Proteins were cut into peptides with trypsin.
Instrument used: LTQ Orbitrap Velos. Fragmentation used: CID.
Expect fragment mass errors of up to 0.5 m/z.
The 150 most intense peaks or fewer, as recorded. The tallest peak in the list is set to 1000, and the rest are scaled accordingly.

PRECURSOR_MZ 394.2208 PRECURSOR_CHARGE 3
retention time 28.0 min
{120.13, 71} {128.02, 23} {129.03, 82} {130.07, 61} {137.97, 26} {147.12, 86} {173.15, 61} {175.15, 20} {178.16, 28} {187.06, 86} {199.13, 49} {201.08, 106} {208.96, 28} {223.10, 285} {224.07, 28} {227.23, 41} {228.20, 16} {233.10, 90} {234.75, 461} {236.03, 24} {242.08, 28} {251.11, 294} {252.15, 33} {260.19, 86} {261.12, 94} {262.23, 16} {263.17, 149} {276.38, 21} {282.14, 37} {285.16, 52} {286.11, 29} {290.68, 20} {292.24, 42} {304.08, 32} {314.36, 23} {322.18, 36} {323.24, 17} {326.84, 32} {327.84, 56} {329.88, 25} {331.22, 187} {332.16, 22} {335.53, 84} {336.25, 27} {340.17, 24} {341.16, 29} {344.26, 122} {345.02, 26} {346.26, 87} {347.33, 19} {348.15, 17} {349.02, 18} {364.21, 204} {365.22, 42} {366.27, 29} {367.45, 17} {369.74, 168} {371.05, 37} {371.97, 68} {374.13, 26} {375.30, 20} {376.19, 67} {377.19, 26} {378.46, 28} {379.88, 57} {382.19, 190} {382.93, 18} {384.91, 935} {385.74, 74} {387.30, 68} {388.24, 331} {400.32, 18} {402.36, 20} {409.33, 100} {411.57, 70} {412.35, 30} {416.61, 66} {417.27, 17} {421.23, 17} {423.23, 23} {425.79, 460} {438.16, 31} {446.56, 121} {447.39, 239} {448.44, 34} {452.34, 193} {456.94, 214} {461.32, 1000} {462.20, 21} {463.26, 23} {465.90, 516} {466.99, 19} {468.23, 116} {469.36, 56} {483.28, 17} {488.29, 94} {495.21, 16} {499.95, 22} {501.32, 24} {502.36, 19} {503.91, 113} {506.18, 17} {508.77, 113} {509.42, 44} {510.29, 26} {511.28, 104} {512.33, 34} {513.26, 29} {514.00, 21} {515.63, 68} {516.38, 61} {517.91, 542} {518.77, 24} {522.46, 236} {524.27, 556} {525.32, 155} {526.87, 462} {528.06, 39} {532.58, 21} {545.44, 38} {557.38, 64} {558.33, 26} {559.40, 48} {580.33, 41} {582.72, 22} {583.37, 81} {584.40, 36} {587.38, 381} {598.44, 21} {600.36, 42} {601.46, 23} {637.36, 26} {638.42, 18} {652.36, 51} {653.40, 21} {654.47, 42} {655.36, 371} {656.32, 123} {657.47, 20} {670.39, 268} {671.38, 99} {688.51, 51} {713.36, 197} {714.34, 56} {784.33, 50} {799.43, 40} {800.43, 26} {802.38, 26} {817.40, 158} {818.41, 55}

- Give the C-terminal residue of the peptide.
  That is lysine (K).

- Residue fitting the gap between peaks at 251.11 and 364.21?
  Delta = 113.10; match: leucine or isoleucine (L/I) (residue mass 113.08).

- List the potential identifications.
  HIIFSDHALK [confident]

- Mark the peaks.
  120.13 -> Imm-F; 147.12 -> y1; 223.10 -> a2; 233.10 -> b2-H2O; 234.75 -> y4²⁺; 251.11 -> b2; 260.19 -> y2; 331.22 -> y3; 335.53 -> y6²⁺; 364.21 -> b3; 365.22 -> b3 isotope; 388.24 -> parent-H2O³⁺; 409.33 -> y7²⁺; 425.79 -> b7²⁺; 452.34 -> b8-H2O²⁺; 461.32 -> b8²⁺; 465.90 -> y8²⁺; 468.23 -> y4; 508.77 -> b9-H2O²⁺; 511.28 -> b4; 512.33 -> b4 isotope; 517.91 -> b9²⁺; 522.46 -> y9²⁺; 583.37 -> y5; 584.40 -> y5 isotope; 670.39 -> y6; 671.38 -> y6 isotope; 713.36 -> b6; 714.34 -> b6 isotope; 817.40 -> y7; 818.41 -> y7 isotope

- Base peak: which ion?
  The m/z 461.32 peak is b8²⁺, meaning the first 8 residues (HIIFSDHA), charge 2+.

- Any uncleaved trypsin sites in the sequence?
  Missed sites: 0.